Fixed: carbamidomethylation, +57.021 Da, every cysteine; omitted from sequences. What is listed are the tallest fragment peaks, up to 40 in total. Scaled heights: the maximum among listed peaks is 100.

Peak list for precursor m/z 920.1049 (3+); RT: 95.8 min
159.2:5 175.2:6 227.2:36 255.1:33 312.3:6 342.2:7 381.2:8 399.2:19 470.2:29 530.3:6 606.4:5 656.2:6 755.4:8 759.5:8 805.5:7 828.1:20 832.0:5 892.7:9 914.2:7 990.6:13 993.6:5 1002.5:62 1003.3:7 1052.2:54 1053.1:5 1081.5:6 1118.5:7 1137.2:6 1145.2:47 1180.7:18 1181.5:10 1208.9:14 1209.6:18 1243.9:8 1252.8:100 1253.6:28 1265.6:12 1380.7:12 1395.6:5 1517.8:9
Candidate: (+26)-VESGAWVGYEHHDFQGQQFILER
Chance of being right: 0.85
Next best: none
Calculated mass: 2757.2936 Da
Stretches of unproven order: V1-E2, G8-Y9, G16-Q17, Q18-F19, I20-E22
Fragment matches:
159.2 5 Imm-W
175.2 6 y1
227.2 36 a2
255.1 33 b2
312.3 6 none
342.2 7 b3
381.2 8 b4-H2O
399.2 19 b4
470.2 29 b5
530.3 6 y4
606.4 5 none
656.2 6 b6
755.4 8 b7
759.5 8 y12++
805.5 7 y6
828.1 20 y13++
832.0 5 none
892.7 9 y14++
914.2 7 precursor-H2O+++
990.6 13 y8
993.6 5 y16-H2O++
1002.5 62 y16++
1003.3 7 none
1052.2 54 y17++
1053.1 5 none
1081.5 6 none
1118.5 7 y9
1137.2 6 none
1145.2 47 y18++
1180.7 18 y19++
1181.5 10 none
1208.9 14 y20++
1209.6 18 none
1243.9 8 none
1252.8 100 y21++
1253.6 28 none
1265.6 12 y10
1380.7 12 y11
1395.6 5 none
1517.8 9 y12

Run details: The biological source of the sample is Danio rerio. Recorded for this sample: material: extracellular vesicles. Peptides were produced with trypsin as the protease. Mass spectrometer: LTQ Orbitrap. Fragmentation method: HCD. MS2 resolution: low (0.5 m/z tolerance).